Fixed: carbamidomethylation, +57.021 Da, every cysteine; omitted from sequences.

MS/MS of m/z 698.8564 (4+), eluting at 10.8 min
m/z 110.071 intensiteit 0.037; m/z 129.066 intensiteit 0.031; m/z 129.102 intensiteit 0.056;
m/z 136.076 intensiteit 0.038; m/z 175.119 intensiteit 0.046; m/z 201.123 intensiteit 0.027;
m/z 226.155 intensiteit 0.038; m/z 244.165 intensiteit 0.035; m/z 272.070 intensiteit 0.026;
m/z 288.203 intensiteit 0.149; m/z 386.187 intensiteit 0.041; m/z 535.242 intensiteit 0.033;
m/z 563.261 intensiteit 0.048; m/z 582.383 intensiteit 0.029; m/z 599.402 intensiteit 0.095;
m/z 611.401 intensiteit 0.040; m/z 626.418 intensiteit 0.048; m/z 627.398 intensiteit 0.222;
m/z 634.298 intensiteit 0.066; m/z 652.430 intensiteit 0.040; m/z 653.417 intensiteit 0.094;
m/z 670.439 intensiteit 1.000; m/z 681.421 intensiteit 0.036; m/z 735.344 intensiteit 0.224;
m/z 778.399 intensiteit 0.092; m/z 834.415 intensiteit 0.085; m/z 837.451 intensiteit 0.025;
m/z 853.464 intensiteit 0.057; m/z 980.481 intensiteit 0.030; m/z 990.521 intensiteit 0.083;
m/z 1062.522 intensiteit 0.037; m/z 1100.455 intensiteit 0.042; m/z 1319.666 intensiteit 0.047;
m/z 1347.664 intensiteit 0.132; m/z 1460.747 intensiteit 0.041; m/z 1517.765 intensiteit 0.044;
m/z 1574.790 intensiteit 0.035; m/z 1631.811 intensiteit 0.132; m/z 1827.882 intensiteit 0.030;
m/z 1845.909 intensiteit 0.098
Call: CPKPVIAAVHGGCIGGGVDLVTACDIR
Confidence in the match: 99%
Next best: -
Modifications: only the fixed ones
Calculated monoisotopic mass: 2791.3932 Da
Mass error: +1.2 ppm
Cleavages seen: 14 of 26
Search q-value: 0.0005
Observed mass: 2791.396 Da
Annotated peaks: y1 = 175.119, y2 = 288.203, y4 = 563.261, y5 = 634.298, y6 = 735.344, y7 = 834.415, y9 = 1062.522, b3 = 386.187, b13 = 1347.664, b14 = 1460.747, b15 = 1517.765, b16 = 1574.790, b17 = 1631.811, b19 = 1845.909, b19-H2O = 1827.882, a13 = 1319.666, imm(H) = 110.071

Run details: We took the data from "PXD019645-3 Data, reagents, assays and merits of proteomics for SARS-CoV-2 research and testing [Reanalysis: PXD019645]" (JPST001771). Sample details: material: cells. The digest was prepared with trypsin. Note that the instrument was Orbitrap Fusion Lumos.